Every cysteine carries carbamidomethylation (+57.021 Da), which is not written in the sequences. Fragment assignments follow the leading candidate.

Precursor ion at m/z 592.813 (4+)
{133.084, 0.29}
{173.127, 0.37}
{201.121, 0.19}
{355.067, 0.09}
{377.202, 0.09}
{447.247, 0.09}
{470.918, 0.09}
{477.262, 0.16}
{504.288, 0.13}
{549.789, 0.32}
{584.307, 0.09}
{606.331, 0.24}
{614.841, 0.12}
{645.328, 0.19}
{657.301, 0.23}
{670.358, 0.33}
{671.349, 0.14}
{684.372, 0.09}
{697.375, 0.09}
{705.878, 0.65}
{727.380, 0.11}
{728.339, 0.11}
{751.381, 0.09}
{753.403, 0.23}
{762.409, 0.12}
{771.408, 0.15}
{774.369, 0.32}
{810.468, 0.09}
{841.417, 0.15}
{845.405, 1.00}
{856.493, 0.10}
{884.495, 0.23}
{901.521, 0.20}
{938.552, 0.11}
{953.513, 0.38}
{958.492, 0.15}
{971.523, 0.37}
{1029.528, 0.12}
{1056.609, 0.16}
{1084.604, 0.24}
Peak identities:
  645.328 y6
  774.369 y7
  845.405 y8
  958.492 y9
  1029.528 y10
  810.468 b7
  938.552 b8
  549.789 b9++
  606.331 b10++
  670.358 b11++
  447.247 b11+++
  705.878 b12++
  470.918 b12+++
  762.409 b13++
  727.380 b19+++
  697.375 b12-NH3++
  753.403 b13-H2O++
Ranking:
  IKRDSPIQCIQAIAENRADAV, 99%
Formula: C99H170N32O33S
Monoisotopic mass: 2367.2329 Da
Bond coverage: 10 of 20
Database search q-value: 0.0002
Order not fixed by the main ion series: I1-I7, N16-D19, A20-V21

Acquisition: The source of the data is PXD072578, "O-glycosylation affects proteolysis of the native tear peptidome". Derived from Homo sapiens. The sample: material: tear fluid; extract: endogenous peptides (10 kDa filtrate). Was there a digestion step? No, the peptides were measured without protease treatment. Mass spectrometer: Orbitrap Eclipse. Fragmentation method: HCD.